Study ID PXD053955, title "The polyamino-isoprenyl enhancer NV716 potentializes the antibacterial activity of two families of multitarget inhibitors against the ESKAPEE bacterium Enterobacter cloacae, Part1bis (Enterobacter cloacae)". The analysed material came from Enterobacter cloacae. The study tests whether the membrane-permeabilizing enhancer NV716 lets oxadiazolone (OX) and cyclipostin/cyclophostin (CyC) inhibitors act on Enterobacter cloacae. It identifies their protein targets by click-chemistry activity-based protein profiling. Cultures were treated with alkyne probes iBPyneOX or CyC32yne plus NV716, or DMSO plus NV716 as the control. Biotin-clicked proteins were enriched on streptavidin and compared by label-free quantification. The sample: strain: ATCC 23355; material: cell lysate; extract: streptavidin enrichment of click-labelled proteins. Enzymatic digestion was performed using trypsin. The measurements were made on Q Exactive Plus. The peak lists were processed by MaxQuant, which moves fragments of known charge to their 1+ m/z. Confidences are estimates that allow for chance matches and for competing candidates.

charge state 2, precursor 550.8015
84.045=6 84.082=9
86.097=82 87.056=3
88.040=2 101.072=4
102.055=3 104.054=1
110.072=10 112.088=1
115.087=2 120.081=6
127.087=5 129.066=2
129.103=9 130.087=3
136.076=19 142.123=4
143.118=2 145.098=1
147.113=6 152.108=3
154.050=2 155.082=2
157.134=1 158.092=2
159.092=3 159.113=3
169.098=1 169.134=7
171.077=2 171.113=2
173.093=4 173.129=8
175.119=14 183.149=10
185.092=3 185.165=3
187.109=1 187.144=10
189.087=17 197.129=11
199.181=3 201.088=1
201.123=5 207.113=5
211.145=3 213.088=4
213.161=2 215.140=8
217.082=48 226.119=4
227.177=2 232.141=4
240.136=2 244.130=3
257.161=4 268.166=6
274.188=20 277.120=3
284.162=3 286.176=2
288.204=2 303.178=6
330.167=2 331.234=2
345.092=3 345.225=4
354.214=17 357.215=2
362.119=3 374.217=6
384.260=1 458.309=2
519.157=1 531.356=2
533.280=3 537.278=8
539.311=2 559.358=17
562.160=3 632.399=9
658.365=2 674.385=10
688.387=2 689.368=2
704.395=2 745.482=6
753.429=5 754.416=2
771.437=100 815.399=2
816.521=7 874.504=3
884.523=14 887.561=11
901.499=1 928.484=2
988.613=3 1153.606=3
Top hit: SELPDTLGLR 0.99
PTMs: none; Elemental formula: C47H81N13O17; Monoisotopic mass: 1099.5873 Da; Bonds covered: 8 of 9; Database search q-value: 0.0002; Protein match: Hexitol phosphatase B (hxpB, A0A7H8UIY3); Residues: 44-53; Precursor neutral mass: 1099.588 Da
Peak labels: immonium E-H2O = 84.045, immonium L/I = 86.097, immonium D = 88.040, immonium E = 102.055, immonium R-NH3 = 112.088, int(LG-CO) = 143.118, y1-NH3 = 158.092, int(LG) = 171.113, y1 = 175.119, int(LP-CO) = 183.149, int(PD-CO) = 185.092, int(TL-CO) = 187.144, a2 = 189.087, int(TL-H2O) = 197.129, int(LP) = 211.145, int(PD) = 213.088, int(TL) = 215.140, b2 = 217.082, y2 = 288.204, b3 = 330.167, y3 = 345.225, y4 = 458.309, y5 = 559.358, y6 = 674.385, y7-H2O = 753.429, y7-NH3 = 754.416, y7 = 771.437, y8 = 884.523